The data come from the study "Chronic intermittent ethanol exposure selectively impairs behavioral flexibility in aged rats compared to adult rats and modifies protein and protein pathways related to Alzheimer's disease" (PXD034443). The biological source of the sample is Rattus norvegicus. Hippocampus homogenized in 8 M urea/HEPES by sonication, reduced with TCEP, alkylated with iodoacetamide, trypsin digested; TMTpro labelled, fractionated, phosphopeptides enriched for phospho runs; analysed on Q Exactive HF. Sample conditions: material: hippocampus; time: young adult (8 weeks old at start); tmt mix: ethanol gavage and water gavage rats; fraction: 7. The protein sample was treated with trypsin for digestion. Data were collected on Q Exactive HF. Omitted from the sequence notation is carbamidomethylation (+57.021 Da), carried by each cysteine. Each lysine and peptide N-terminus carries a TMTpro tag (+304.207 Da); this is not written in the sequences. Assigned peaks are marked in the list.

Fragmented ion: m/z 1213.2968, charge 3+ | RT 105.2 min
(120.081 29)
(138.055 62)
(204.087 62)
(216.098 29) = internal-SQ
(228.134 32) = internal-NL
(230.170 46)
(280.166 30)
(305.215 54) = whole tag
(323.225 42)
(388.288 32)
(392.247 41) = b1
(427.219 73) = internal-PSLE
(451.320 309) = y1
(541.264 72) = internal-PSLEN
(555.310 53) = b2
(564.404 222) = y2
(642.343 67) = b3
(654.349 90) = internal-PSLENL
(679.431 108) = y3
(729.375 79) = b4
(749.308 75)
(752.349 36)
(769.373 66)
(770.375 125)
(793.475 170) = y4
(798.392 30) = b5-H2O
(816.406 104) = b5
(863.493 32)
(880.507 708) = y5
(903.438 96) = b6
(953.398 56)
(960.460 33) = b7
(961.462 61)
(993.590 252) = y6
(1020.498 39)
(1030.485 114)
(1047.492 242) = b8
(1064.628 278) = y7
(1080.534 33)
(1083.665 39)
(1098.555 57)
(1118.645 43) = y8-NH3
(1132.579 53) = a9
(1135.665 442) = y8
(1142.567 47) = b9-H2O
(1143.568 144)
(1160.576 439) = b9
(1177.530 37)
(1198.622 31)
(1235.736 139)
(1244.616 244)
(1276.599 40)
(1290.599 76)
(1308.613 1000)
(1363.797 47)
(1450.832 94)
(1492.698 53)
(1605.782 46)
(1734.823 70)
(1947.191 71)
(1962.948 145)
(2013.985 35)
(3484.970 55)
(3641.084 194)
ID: SYSSSSGSLM[+15.9949]PSLENLDLSQVAAISNDLK
Conf.: 99%
Modified residues: oxidation on M10; Precursor error: -0.1 ppm; Matched intensity: 54%; Backbone bonds with an ion: 17 of 28; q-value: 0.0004; Source protein: Neurofilament light polypeptide (Nefl, P19527); Position in protein: 56-84; Precursor neutral mass: 3636.869 Da; Order not shown by the fragments: M10-V21